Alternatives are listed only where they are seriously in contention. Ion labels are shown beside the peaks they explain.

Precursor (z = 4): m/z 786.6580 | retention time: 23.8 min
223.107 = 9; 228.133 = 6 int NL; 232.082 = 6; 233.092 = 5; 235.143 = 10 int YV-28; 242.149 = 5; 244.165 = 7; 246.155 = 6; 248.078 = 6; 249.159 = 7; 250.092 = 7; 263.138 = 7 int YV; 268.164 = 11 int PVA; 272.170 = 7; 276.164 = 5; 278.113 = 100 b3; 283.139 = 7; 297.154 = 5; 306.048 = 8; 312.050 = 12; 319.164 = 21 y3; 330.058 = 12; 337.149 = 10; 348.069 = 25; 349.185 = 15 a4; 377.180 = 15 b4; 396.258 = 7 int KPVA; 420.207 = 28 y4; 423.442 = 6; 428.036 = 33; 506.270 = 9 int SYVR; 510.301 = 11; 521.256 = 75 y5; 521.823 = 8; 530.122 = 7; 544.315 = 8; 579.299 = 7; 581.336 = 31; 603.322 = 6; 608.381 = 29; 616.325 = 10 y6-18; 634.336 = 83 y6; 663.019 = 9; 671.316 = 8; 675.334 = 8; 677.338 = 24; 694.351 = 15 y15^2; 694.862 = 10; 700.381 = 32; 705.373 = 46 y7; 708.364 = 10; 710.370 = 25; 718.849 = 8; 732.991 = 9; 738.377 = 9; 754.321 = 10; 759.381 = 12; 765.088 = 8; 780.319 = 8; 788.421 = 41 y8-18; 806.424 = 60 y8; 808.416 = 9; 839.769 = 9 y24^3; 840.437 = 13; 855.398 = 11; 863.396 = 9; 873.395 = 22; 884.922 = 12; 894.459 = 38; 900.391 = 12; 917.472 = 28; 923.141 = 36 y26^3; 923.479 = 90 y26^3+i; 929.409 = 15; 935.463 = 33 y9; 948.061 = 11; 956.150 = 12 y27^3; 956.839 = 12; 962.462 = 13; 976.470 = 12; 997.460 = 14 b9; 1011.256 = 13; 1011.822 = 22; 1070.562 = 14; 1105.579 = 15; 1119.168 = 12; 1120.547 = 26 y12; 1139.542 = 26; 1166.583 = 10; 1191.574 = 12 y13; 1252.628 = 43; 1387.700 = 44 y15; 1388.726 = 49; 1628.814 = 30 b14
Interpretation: GGYVSYVRDQNLYIKPVAGGAETALTTDGK
Match confidence: 99%
Mods: none
Elemental formula: C139H219N37O46
Theoretical neutral mass: 3142.5935 Da
Precursor mass error: +3.0 ppm
Explained intensity: 49%
Bonds covered: 15 of 29
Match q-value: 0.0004
Protein: Xaa-pro dipeptidyl-peptidase (CCNA_02237, A0A0H3CBJ5)
Residues: 160-189
Taxon: Caulobacter vibrioides
Residues whose order the peaks leave open: G1-Y3, S5-Y6, V7-D9, Q10-I14, P16-V17, G19-A21, D28-K30

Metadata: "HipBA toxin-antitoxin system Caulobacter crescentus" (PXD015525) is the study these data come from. The sample originates from Caulobacter vibrioides NA1000. Peptides were produced with trypsin as the protease. Instrument: Q Exactive (fragmentation by HCD).